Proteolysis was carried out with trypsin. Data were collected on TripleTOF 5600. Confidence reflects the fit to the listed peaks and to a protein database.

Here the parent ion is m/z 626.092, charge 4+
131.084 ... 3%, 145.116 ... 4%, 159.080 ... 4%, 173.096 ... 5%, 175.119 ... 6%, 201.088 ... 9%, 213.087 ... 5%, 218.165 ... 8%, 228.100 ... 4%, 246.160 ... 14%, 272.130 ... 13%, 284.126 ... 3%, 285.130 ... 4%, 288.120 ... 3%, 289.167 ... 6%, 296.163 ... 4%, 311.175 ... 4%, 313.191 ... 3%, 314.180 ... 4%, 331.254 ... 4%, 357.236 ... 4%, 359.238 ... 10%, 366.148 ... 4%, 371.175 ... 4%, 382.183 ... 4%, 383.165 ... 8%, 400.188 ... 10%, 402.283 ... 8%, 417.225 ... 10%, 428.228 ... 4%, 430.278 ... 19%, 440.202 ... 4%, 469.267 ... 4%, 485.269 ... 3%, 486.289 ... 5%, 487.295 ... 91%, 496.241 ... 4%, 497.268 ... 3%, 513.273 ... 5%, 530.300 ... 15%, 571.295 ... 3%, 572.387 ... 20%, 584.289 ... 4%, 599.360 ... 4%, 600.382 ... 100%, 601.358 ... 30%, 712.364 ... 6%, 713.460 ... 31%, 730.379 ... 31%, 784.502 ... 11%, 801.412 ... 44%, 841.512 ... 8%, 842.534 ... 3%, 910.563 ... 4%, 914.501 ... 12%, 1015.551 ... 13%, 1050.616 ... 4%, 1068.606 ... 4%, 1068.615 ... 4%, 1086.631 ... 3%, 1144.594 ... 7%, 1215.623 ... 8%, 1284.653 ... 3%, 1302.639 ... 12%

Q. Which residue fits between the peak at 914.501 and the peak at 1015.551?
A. The spacing comes out at 101.050. That corresponds to threonine (T), residue mass 101.048.

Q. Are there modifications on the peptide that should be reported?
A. Yes, an iTRAQ 4-plex tag on the N-terminus.

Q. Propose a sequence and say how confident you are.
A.
1. [iTRAQ4plex]-TLAGILAGSTGLSAETIAEALQNR	secure

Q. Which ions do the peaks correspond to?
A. y1 (175.119); y2 (289.167); y3 (417.225); y4 (530.300); y6 (730.379); y7 (801.412); y8 (914.501); y9 (1015.551); y10 (1144.594); y11 (1215.623); y12 (1302.639); b1 (246.160); b2 (359.238); b3 (430.278); b4 (487.295); b5 (600.382); b6 (713.460); b7 (784.502); b8 (841.512); b11 (1086.631); y3-NH3 (400.188); y4-NH3 (513.273); y6-H2O (712.364); y12-H2O (1284.653); b9-H2O (910.563); b11-H2O (1068.615); a1 (218.165); a3 (402.283); a5 (572.387); int. AE (201.088); int. SAE (288.120)

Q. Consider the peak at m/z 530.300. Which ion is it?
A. The ion at m/z 530.300 is y4, corresponding to the last 4 residues (LQNR), charge 1+.

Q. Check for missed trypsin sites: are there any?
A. None were missed.

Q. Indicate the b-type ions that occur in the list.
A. b1, b2, b3, b4, b5, b6, b7, b8 and b11.